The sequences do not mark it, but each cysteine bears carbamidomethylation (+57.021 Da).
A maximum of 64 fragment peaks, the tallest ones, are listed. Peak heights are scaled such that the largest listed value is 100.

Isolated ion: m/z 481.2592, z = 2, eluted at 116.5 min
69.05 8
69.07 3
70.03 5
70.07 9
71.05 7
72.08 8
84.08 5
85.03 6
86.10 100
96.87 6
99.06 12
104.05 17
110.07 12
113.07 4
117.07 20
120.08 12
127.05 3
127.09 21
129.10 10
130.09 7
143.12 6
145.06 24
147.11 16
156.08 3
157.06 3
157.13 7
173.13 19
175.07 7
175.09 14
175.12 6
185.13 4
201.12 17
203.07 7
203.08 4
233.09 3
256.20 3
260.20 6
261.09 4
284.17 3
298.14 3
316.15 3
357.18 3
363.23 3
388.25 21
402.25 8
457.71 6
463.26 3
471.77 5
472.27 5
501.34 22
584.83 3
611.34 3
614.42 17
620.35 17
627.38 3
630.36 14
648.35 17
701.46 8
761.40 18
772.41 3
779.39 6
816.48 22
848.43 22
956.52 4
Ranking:
* ISMEVLNR (0.98)
Precursor mass error: -2.5 ppm
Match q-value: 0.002
Residues whose order the peaks leave open: E4-V5, L6-N7
Fragment annotation:
V immonium	72.08
L/I immonium	86.10
M immonium	104.05
a2	173.13
y1	175.12
b2	201.12
y3	402.25
y5	630.36
y6	761.40
y7	848.43

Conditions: Sample details: organism: Synechococcus; treatment: cyanophage infection. Digestion was done with trypsin. Measured on Q Exactive (HCD).